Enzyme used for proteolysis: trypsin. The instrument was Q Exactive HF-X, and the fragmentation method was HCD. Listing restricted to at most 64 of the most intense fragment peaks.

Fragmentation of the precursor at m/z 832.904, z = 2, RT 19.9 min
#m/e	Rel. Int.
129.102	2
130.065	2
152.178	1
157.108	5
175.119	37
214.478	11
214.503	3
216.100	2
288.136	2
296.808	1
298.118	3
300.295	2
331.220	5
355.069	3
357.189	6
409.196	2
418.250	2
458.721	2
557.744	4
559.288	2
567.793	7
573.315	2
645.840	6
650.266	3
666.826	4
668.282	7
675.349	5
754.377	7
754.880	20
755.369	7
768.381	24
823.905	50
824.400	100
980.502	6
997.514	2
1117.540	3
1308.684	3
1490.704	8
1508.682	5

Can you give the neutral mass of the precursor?
1663.793 Da. Working: subtract the proton mass 1.00728 from the m/z, then multiply by 2.

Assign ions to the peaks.
175.119 (y(1)) | 331.220 (y(2)) | 418.250 (y(3)) | 997.514 (y(9)) | 567.793 (y(10) 2+) | 675.349 (y(12) 2+) | 768.381 (y(13) 2+) | 668.282 (b(5)) | 1490.704 (b(13)) | 157.108 (y(1)-H2O) | 980.502 (y(9)-NH3) | 1117.540 (y(10)-NH3) | 559.288 (y(10)-NH3 2+) | 666.826 (y(12)-NH3 2+) | 298.118 (b(2)-H2O) | 650.266 (b(5)-H2O) | 288.136 (a(2)) | 823.905 (prec-H2O 2+) | 824.400 (prec-NH3 2+) | 216.100 (internal SQ)

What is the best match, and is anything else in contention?
1. EWSQHINGASHSRR (99%)

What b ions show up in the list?
b5 and b13.